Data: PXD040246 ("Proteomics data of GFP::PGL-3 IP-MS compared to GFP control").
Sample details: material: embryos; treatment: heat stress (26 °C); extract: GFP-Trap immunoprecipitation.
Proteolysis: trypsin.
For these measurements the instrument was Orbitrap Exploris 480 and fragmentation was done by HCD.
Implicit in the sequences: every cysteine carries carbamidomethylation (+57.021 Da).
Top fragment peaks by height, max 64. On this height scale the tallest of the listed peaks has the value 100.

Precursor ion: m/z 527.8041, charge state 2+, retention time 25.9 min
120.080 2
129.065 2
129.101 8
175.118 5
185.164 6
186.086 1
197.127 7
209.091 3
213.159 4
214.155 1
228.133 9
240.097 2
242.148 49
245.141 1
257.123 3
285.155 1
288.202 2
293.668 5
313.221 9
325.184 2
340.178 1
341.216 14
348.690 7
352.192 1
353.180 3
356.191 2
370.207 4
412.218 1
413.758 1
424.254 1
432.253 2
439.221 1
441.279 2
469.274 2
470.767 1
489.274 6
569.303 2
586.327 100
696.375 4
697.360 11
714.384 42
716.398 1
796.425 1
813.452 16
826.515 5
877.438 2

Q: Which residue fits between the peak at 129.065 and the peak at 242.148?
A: The separation is 113.083, consistent with leucine or isoleucine (L/I) at residue mass 113.084.

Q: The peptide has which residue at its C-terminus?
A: Arginine, symbol R.

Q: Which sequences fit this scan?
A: AGLNLPAKDR - 99%

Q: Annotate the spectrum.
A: y1 = 175.118 | y4 = 489.274 | y5 = 586.327 | y5(2+) = 293.668 | y7 = 813.452 | b2 = 129.065 | b3 = 242.148 | b4 = 356.191 | b5 = 469.274 | y5-17 = 569.303 | y5-17(2+) = 285.155 | y7-17 = 796.425 | a3 = 214.155 | a5 = 441.279 | internal LN = 228.133 | internal NLP = 325.184 | internal LNL = 341.216 | internal PAKD = 412.218

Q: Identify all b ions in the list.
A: b2, b3, b4 and b5.

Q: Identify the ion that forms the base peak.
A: Peak m/z 586.327 -> y5: the last 5 residues (PAKDR), charge 1+.

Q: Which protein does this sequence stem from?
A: ATP-dependent RNA helicase cgh-1 (cgh-1, Q95YF3), residues 21 to 30.

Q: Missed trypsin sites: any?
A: Cleavage was missed after K8, for a total of 1.